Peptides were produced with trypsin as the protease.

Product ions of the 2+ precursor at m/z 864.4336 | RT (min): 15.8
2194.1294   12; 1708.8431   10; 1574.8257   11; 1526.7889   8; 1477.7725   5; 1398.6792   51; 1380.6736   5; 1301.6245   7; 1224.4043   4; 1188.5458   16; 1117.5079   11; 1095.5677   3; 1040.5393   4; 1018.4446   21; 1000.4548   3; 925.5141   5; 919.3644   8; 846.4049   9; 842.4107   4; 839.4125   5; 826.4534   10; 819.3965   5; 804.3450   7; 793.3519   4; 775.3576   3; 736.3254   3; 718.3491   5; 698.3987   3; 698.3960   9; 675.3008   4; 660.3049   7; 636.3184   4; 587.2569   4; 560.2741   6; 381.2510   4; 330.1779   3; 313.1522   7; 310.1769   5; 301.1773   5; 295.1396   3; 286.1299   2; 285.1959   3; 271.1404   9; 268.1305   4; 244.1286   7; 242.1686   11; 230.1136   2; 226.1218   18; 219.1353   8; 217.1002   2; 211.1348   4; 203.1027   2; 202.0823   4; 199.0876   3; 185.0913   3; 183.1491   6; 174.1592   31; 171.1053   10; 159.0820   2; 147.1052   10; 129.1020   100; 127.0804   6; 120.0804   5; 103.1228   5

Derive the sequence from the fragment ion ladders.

Precursor neutral mass is 1726.853 Da (m/z 864.4336, charge state 2+).

Series: y; read from: C-terminus; start: water plus a proton (19.018):
y2 310.1769: +291.1591 = perhaps K + Y (order unknown)
y4 560.2741: +250.0972 = perhaps C + F, or S + Y (order unknown)
y5 675.3008: +115.0267 = D
y6 804.3450: +129.0442 = E
y7 919.3644: +115.0194 = D
y8 1018.4446: +99.0802 = V
y9 1117.5079: +99.0633 = V
y10 1188.5458: +71.0379 = A
y11 1301.6245: +113.0787 = L/I
y12 1398.6792: +97.0547 = P
y13 1526.7889: +128.1097 = K
Between the last y ion and the whole peptide (MH+): 201.07 = perhaps N + S (order unknown)

b-ion ladder, read starting at the N-terminus, from a single proton (1.007):
b2 202.0823: +201.0750 = perhaps N + S (order unknown)
b3 330.1779: +128.0956 = K

These singly charged ions give only part of the sequence: [201.0750 Da]KPLAVVDED[250.0972 Da][291.1591 Da]. Mass does not tell L from I, so L stands for either.

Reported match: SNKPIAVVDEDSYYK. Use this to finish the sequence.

Gap 201.0750 -> SN (201.075)
Gap 250.0972 -> SY (250.095)
Gap 291.1591 -> YK (291.158)
The peptide's calculated mass is 1726.841 Da.

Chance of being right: 0.90
Interpreted peaks: [(129.1020, "y1-18"), (1398.6792, "y12"), (1018.4446, "y8"), (1188.5458, "y10"), (1117.5079, "y9"), (1526.7889, "y13"), (919.3644, "y7"), (313.1522, "b3-17"), (804.3450, "y6"), (1301.6245, "y11"), (560.2741, "y4"), (310.1769, "y2"), (1380.6736, "y12-18"), (381.2510, "internal-PIAV"), (202.0823, "b2"), (675.3008, "y5"), (330.1779, "b3")]